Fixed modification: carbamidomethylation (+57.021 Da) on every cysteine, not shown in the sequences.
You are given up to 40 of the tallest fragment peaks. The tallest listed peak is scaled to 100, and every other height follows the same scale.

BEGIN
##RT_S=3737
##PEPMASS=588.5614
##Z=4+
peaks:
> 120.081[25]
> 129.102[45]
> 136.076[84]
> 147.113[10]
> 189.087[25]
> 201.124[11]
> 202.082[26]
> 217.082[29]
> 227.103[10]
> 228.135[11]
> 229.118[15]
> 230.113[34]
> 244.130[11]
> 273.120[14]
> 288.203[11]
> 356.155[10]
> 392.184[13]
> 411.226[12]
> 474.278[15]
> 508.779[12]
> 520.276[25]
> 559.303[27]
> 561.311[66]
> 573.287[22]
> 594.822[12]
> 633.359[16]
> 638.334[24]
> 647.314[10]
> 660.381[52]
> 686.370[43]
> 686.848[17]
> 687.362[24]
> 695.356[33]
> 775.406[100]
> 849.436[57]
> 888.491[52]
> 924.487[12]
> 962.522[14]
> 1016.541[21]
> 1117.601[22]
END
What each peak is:
147.113,y1 +K
474.278,y4 +GNR
561.311,y5 +S
660.381,y6 +V
775.406,y7 +D
888.491,y8 +I
1016.541,y9 +Q
508.779,y9^2
1117.601,y10 +T
559.303,y10^2
594.822,y11^2 +A
638.334,y12^2 +S
695.356,y13^2 +N
217.082,b2 +SE
573.287,b5 +LKD
686.370,b6 +L
849.436,b7 +Y
962.522,b8 +I
129.102,y1-18
686.848,y13-17^2
189.087,a2
201.124,int. DL-28
202.082,int. NS
228.135,int. IN
229.118,int. DL
230.113,int. TQ
244.130,int. KD
273.120,int. NSA
392.184,int. DLY
520.276,int. KDLY
136.076,imm(Y)
Suggested sequence: SELKDLYINSATQIDVSGNRK
Reliability: almost certain
Could also be: none
Molecular formula: C100H167N29O36
Precursor error: +1.5 ppm
Species: Solanum lycopersicum
Observed mass: 2350.216 Da
Order taken from the database: S1-E2, L3-D5, G18-R20

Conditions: Sample: Solanum lycopersicum. The digesting enzyme was trypsin. Spectra from Q Exactive.